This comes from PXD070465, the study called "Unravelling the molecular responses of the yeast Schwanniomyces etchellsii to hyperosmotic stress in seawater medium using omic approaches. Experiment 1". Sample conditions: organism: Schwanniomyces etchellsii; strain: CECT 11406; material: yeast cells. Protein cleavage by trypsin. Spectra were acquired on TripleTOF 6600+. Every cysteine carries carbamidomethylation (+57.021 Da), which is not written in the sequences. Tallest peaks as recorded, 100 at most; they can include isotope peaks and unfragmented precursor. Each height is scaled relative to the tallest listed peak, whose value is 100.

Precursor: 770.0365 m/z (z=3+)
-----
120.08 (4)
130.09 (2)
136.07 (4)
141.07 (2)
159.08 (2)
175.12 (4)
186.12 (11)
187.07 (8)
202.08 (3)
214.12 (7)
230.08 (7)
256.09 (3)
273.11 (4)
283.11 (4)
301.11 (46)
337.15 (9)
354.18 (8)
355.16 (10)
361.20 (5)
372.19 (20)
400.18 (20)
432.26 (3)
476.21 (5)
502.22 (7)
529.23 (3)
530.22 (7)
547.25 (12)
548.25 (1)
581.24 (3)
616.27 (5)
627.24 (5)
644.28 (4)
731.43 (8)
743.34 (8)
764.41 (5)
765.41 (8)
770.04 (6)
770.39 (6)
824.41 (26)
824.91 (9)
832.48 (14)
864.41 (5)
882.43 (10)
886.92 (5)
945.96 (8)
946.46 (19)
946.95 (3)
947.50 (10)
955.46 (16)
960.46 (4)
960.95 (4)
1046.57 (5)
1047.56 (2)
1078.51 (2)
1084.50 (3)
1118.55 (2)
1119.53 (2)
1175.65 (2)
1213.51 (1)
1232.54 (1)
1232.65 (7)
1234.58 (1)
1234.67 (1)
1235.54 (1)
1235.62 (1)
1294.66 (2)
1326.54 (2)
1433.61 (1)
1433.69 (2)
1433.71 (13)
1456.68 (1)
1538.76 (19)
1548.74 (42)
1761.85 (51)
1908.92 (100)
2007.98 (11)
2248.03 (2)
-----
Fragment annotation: 1908.92 y(16), 1761.85 y(15), 301.11 b(3), 1548.74 y(13), 824.41 y(14) 2+, 372.19 a(4), 400.18 b(4), 946.46 y(16)-NH3 2+, 832.48 y(6), 1433.71 y(12), 547.25 b(5), 2007.98 y(17), 186.12 int NV-CO, 947.50 y(7), 824.91 y(14) 2+ iso1, 945.96 y(16)-H2O 2+, 187.07 b(2), 731.43 y(5), 743.34 b(7)-NH3, 1232.65 y(10), 214.12 int NV, 230.08 int DN, 530.22 b(5)-NH3, 361.20 y(2), 1046.57 y(8), 120.08 immonium F, 175.12 y(1), 273.11 a(3), 283.11 b(3)-H2O, 644.28 b(6)-NH3, 202.08 int SN, 159.08 a(2), 548.25 b(5) iso1
Rank 1: ADNVFNVDSNGEVDTKNKWR
Reliability: 99%
PTMs: none
Error: -0.1 ppm
Cleavages seen: 14 of 19
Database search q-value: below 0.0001
Precursor neutral mass: 2307.088 Da